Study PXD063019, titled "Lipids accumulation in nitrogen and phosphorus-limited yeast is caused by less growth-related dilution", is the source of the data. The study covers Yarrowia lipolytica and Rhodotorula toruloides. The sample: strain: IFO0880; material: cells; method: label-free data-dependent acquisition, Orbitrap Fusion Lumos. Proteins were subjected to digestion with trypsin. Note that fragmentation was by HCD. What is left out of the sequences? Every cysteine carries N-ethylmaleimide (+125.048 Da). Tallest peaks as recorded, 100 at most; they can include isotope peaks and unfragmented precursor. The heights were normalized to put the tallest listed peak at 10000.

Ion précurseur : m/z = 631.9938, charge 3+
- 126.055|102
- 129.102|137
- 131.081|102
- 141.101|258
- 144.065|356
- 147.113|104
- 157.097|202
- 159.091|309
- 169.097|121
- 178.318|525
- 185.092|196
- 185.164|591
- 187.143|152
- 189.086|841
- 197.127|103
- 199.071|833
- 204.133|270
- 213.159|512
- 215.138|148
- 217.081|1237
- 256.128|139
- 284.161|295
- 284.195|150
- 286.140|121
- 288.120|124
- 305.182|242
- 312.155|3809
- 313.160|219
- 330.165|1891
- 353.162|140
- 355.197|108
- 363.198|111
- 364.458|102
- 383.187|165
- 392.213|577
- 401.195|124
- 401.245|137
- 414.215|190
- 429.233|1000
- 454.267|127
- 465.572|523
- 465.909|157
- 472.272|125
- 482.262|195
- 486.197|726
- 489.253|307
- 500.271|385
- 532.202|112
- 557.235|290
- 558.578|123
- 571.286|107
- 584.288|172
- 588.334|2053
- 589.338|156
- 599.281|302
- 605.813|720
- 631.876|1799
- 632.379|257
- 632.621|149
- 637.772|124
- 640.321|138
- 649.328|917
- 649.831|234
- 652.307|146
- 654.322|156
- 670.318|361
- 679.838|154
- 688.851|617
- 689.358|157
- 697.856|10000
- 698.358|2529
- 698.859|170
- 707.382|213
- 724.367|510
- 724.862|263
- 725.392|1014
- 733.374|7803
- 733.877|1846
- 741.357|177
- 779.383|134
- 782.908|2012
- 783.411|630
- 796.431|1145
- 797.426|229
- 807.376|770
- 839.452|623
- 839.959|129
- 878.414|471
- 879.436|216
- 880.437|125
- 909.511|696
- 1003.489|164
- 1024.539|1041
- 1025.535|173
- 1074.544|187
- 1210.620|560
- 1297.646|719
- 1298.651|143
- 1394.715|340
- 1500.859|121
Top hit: DTLVAPSWDIAHPVSTGK (0.99)
Chemical formula: C85H132N22O27 | Calculated mass: 1892.9632 Da | Error: -1.9 ppm | Backbone bonds with an ion: 15 of 17 | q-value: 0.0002 | Observed mass: 1892.960 Da
Labelled peaks: 697.856: y13(2+); 733.374: y14(2+); 312.155: b3-H2O; 698.358: y13(2+) 13C; 588.334: y6; 782.908: y15(2+); 330.165: b3; 733.877: y14(2+) 13C; 217.081: b2; 796.431: y8; 1024.539: y10; 725.392: y7; 429.233: b4; 649.328: y12(2+); 189.086: a2; 199.071: b2-H2O; 486.197: PSWD internal; 605.813: y11(2+); 1297.646: y12; 909.511: y9; 783.411: y15(2+) 13C; 839.452: y16(2+); 688.851: y13-H2O(2+); 185.164: LV-CO internal; 392.213: y4; 1210.620: y11; 213.159: LV internal; 724.367: y14-H2O(2+); 500.271: b5; 670.318: PSWDIA internal; 1394.715: y13; 159.091: Imm-W; 599.281: PSWDI internal; 284.161: PVS internal; 204.133: y2; 141.101: AP-CO internal; 305.182: y3; 649.831: y12(2+) 13C; 313.160: b3-H2O 13C; 707.382: y7-H2O; 157.097: PS-CO internal; 185.092: PS internal; 482.262: b5-H2O; 1025.535: y10 13C; 698.859: y13(2+) 13C2; 689.358: y13-H2O(2+) 13C; 589.338: y6 13C; 187.143: TL-CO internal; 284.195: LVA internal; 215.138: TL internal; 1298.651: y12 13C; 256.128: APS internal; 640.321: y12-H2O(2+); 129.102: y1-H2O; 839.959: y16(2+) 13C; 472.272: a5; 169.097: AP internal; 363.198: y7(2+); 355.197: VAPS internal; 147.113: y1; 197.127: PV internal